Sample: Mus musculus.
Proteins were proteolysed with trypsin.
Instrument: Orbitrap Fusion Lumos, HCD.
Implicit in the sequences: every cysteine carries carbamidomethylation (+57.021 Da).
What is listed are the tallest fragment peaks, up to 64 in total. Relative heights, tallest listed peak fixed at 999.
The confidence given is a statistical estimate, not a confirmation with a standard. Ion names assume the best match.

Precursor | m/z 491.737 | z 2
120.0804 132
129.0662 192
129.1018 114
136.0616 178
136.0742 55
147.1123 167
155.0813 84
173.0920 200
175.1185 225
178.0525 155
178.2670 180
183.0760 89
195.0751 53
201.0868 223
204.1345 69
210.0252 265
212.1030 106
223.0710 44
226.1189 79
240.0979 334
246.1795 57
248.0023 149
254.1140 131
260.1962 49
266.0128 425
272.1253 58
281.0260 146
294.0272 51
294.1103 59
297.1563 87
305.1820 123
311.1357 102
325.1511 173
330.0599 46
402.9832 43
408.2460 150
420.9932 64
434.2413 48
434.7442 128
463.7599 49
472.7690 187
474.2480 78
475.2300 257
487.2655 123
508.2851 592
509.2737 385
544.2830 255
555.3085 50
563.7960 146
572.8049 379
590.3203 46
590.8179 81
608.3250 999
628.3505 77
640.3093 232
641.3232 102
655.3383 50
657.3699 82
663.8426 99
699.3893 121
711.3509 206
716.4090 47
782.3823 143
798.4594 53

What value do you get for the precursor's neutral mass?
It comes to 981.459 Da, via (m/z − 1.00728) × 2.

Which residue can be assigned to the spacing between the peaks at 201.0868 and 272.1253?
Peak-to-peak difference 71.0385; matches alanine (A), residue mass 71.0371.

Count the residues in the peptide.
The peptide is 10 residues long.

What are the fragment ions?
120.08 (immonium F), 129.10 (y1-18), 147.11 (y1), 173.09 (a2), 183.08 (b2-18), 201.09 (b2), 204.13 (y2), 254.11 (b3-18), 272.13 (b3), 305.18 (y3), 325.15 (b4-18), 434.24 (y4-18), 509.27 (y5), 640.31 (y6), 711.35 (y7), 782.38 (y8)

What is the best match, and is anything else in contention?
EAAAMGFTGK - 99%

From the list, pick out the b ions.
b2 and b3.